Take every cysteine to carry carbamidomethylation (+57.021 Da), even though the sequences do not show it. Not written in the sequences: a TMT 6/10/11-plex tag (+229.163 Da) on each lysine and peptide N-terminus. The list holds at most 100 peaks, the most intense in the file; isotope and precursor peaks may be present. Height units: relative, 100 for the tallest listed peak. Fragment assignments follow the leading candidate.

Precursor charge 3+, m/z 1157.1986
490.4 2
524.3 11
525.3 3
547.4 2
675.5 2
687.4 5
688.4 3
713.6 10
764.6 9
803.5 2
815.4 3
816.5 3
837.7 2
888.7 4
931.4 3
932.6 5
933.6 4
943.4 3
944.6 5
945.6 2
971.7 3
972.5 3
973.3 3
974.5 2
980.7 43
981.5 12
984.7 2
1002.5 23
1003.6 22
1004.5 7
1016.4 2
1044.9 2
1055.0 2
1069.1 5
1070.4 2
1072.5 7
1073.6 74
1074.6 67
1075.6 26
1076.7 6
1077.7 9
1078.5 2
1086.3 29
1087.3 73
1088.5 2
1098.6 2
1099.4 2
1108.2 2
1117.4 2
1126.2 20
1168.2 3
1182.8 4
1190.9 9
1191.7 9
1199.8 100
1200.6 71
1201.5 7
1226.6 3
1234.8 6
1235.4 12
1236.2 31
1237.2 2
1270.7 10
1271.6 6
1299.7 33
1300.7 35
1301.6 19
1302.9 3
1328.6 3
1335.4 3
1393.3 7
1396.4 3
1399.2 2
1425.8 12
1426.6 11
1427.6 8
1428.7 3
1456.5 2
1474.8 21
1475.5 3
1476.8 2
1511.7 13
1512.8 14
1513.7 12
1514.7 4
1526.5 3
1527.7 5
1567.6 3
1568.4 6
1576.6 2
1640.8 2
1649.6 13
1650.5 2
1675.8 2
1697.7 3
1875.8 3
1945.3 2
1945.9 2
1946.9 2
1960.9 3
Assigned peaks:
mz,ion
524.3,y3 +WYR
687.4,y4 +Y
815.4,y5 +Q
943.4,y6 +Q
1200.6,y8 +EQ
1328.6,y9 +Q
1425.8,y10 +P
713.6,y10^2
1086.3,y17^2
1234.8,y20^2 +APE
547.4,b3 +STE
675.5,b4 +Q
803.5,b5 +Q
1002.5,b7 +QA
1073.6,b8 +A
1299.7,b10 +PE
1511.7,b12 +PD
525.3,y3 13C
688.4,y4 13C
1201.5,y8 13C
1426.6,y10 13C
1512.8,b12 13C
Peptide: STEQQQAAPEPDPSTM[Oxidation]TPQEQQQYWYR
Confidence: 99%
Modifications: oxidation on M16; Chemical formula: C146[13C]4H222N39[15N]O53S; Monoisotopic mass: 3468.5731 Da; Share of listed intensity explained: 31%; Cleavages seen: 14 of 26; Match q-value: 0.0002; From protein: YLP motif-containing protein 1 (YLPM1, P49750); Measured neutral mass: 3468.574 Da; Residues the ladder does not order: S1-E3, Q6-A7, P9-E10, P11-D12, P13-T17, E20-Q21, W25-R27

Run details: Organism of origin: Homo sapiens. Sample conditions: run type: fraction series; strain: Jurkat; material: cells; health: T-cell acute lymphoblastic leukemia cell line; time: 4 hours; tmt channels: vehicle (DMSO) x3, ALV1 1 µM, ALV2 1 µM; fraction: 8. Enzyme: trypsin. The measurements used Orbitrap Fusion Lumos as the mass spectrometer and CID for fragmentation. Fragment m/z values are accurate only to about 0.5.